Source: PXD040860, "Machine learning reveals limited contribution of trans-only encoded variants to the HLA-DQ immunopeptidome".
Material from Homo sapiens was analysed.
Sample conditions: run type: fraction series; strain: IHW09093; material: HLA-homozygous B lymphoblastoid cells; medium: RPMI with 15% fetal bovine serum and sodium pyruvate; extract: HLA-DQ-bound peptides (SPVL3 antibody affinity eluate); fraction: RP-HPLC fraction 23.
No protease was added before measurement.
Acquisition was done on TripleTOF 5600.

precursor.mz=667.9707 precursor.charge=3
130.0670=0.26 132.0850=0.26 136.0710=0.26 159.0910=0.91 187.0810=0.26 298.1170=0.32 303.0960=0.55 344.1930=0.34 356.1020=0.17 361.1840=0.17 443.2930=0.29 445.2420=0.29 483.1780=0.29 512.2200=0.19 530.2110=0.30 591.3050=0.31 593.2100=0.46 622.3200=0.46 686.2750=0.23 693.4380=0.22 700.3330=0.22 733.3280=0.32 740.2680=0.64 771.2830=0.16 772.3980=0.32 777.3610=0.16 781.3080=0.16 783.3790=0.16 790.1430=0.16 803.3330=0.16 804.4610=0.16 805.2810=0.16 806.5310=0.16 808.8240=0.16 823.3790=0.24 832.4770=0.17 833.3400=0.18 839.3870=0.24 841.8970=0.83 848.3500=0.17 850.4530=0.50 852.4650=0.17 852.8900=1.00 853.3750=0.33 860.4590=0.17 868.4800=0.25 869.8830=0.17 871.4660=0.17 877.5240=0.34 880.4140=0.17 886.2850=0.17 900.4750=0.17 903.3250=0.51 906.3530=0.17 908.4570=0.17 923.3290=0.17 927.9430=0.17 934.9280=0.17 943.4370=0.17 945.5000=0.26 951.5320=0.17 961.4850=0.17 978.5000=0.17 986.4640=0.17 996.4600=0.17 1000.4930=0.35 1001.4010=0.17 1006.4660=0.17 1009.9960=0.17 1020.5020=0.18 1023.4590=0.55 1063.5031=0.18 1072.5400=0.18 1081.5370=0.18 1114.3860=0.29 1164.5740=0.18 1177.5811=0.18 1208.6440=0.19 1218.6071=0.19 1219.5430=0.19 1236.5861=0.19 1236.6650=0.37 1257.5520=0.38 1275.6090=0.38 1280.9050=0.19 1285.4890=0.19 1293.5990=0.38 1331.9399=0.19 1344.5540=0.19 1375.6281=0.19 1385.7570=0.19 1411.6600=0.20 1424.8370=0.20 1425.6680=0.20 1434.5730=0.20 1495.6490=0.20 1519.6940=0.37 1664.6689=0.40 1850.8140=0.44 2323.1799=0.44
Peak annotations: y3 at 483.1780, b7 at 850.4530, b10 at 1236.5861, b11 at 1293.5990, b13 at 1519.6940, b14²⁺ at 841.8970, b15²⁺ at 934.9280, y11-NH3 at 1434.5730, y15-H2O²⁺ at 927.9430, b8-H2O at 961.4850, b10-H2O at 1218.6071, b10-NH3 at 1219.5430, b11-H2O at 1275.6090, b15-H2O at 1850.8140, Imm-W at 159.0910
First choice: EPRAPWIEQEGPEYWD - highly likely
Error: -0.1 ppm | Observed mass: 2000.890 Da | Residues whose order the peaks leave open: E1-I7, E8-E10, P12-E13